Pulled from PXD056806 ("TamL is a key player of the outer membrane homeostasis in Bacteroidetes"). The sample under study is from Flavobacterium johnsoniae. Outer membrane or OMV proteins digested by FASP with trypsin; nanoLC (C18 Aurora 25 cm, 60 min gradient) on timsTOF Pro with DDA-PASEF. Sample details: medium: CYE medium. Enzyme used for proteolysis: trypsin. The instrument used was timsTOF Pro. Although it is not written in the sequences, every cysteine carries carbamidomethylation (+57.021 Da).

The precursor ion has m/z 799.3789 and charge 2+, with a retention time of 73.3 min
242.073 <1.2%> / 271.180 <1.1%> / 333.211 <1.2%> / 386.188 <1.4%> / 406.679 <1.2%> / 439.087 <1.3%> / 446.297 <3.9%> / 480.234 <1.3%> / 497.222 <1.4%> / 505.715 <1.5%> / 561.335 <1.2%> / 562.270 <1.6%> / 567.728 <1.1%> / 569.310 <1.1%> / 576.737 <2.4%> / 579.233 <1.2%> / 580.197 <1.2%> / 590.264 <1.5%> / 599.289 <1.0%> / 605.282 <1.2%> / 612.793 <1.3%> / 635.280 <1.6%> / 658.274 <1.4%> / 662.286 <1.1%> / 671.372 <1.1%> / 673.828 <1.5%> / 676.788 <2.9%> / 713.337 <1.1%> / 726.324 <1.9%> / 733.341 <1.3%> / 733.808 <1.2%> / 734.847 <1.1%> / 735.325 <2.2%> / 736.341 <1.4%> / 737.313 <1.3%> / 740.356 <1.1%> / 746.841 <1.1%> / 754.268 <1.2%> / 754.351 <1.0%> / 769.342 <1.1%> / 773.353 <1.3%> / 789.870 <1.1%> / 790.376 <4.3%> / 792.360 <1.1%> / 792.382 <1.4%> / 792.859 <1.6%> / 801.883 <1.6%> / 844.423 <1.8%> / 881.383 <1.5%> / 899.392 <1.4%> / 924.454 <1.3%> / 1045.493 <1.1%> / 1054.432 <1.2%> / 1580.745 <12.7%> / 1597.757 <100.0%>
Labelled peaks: y(3) = 333.211; y(4) = 446.297; y(5) = 561.335; b(7) = 737.313; y(7)-NH3 = 844.423; b(3)-NH3 = 242.073; prec-H2O++ = 790.376; prec = 1597.757
Possible peptides:
1. SNGVILDNWDLSVK and a calcium ion in place of two protons (+37.947 Da), position not fixed by the fragments | 40%
2. none of these | 60%
Observed mass: 1596.743 Da